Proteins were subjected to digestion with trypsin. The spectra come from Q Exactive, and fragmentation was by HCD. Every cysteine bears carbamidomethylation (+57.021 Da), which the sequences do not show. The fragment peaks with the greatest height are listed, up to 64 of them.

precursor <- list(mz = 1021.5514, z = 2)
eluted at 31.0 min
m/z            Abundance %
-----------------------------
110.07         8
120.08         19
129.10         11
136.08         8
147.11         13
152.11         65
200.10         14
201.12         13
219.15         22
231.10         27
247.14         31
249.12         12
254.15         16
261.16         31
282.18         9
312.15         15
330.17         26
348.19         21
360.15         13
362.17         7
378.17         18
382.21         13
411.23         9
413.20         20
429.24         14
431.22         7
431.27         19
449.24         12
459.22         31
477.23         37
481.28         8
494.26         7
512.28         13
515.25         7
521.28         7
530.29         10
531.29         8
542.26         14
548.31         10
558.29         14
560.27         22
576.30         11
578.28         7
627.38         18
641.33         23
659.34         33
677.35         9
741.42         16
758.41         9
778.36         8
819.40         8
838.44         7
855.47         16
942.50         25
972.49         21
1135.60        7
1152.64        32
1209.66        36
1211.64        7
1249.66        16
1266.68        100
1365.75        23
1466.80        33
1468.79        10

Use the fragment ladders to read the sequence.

At charge 2+, a precursor m/z of 1021.5514 gives a neutral mass of 2041.088 Da.

Series: y; read from: C-terminus; start: water plus a proton (19.018):
y1 147.11: +128.09 = K
y2 261.16: +114.05 = N
y? 627.38: +366.22 = an unread stretch
y? 741.42: +114.04 = N
y? 855.47: +114.05 = N
y? 942.50: +87.03 = S
y? 1152.64: +210.14 = a gap consistent with L/I + P
y? 1209.66: +57.02 = G
y? 1266.68: +57.02 = G
y? 1365.75: +99.07 = V
y? 1466.80: +101.05 = T
Remaining mass between the last y ion and MH+: 575.30 = an unread stretch

Series: b; read from: N-terminus; start: a proton (1.007):
b2 247.14: +246.13 = a gap consistent with F + V
b3 348.19: +101.05 = T
b4 477.23: +129.04 = E
b5 576.30: +99.07 = V
b6 677.35: +101.05 = T

Partial sequence: {246.13}TEVTVGG{210.14}SNN{366.22}NK.

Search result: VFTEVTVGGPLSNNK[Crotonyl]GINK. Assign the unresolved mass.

246.13: VF, 246.137 by calculation
210.14: PL, 210.137 by calculation
366.22: K[Crotonyl]GI, 366.227 by calculation
Its calculated mass is 2041.084 Da, and the precursor gives 2041.088.

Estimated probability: 0.99
Ion assignments:
147.11 y1+
261.16 y2+
627.38 y5+
741.42 y6+
855.47 y7+
942.50 y8+
1152.64 y10+
1209.66 y11+
1266.68 y12+
1365.75 y13+
1466.80 y14+
247.14 b2+
348.19 b3+
477.23 b4+
576.30 b5+
677.35 b6+
129.10 y1-H2O+
838.44 y7-NH3+
1249.66 y12-NH3+
459.22 b4-H2O+
558.29 b5-H2O+
659.34 b6-H2O+
758.41 b7-H2O+
219.15 a2+
449.24 a4+
548.31 a5+
201.12 internal VT
231.10 internal TE
249.12 internal FT
254.15 internal K[Crotonyl]G
312.15 internal TEV-H2O
330.17 internal TEV
360.15 internal FTE-H2O
378.17 internal FTE
431.22 internal TEVT
481.28 internal NK[Crotonyl]GI
120.08 imm(F)